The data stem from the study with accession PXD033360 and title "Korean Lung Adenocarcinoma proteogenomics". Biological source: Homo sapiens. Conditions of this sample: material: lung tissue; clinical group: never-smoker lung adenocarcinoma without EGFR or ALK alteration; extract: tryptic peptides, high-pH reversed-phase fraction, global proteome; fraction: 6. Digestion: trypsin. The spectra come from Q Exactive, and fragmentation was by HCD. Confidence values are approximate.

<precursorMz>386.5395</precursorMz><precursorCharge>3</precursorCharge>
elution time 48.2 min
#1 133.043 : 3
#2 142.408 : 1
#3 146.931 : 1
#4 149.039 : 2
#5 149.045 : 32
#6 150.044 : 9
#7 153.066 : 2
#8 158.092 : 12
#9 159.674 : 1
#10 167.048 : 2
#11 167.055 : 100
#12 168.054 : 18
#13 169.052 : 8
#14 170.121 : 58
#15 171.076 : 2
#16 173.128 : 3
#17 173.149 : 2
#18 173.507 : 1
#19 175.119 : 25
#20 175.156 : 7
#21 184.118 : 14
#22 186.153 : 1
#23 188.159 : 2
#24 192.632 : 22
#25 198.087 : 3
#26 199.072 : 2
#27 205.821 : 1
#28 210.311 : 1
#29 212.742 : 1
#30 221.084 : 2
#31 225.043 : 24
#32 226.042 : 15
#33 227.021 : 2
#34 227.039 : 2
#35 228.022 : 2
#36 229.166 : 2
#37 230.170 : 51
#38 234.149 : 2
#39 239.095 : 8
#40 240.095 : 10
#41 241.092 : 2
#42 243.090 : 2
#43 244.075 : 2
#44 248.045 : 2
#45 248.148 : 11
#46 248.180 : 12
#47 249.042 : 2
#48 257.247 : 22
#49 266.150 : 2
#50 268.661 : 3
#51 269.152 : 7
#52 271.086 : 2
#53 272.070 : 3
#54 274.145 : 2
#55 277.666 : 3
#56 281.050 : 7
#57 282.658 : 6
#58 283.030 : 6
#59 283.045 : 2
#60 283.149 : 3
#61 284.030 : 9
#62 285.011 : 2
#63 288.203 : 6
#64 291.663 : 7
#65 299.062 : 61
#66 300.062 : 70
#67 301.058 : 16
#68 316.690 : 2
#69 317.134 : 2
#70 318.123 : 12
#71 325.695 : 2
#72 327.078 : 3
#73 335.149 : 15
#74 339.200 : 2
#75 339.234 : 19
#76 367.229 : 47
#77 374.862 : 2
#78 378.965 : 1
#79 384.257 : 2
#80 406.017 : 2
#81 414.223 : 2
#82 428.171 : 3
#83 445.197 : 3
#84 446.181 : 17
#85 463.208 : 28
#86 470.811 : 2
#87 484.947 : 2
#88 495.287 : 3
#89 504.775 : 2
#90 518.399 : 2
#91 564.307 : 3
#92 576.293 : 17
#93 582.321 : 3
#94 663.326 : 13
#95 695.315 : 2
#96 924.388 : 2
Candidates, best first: {"[TMT6plex]-HQSLQC[Carbamidomethyl]R": "99%"}
Chemical formula: C44[13C]4H81N16[15N]O14S
Theoretical neutral mass: 1156.5974 Da
Matched intensity: 33%
Source protein: Urokinase plasminogen activator surface receptor (PLAUR, Q03405)
Organism: Homo sapiens
Precursor neutral mass: 1156.597 Da
Order not fixed by the main ion series: none
Fragment matches: [(175.119, "y(1)"), (335.149, "y(2)"), (463.208, "y(3)"), (576.293, "y(4)"), (663.326, "y(5)"), (367.229, "b(1)"), (184.118, "b(1) 2+"), (495.287, "b(2)"), (248.148, "b(2) 2+"), (582.321, "b(3)"), (291.663, "b(3) 2+"), (158.092, "y(1)-NH3"), (318.123, "y(2)-NH3"), (445.197, "y(3)-H2O"), (446.181, "y(3)-NH3"), (564.307, "b(3)-H2O"), (282.658, "b(3)-H2O 2+"), (283.149, "b(3)-NH3 2+"), (339.200, "b(4)-H2O 2+"), (339.234, "a(1)"), (133.043, "imm(C(cam))"), (230.170, "tag ion")]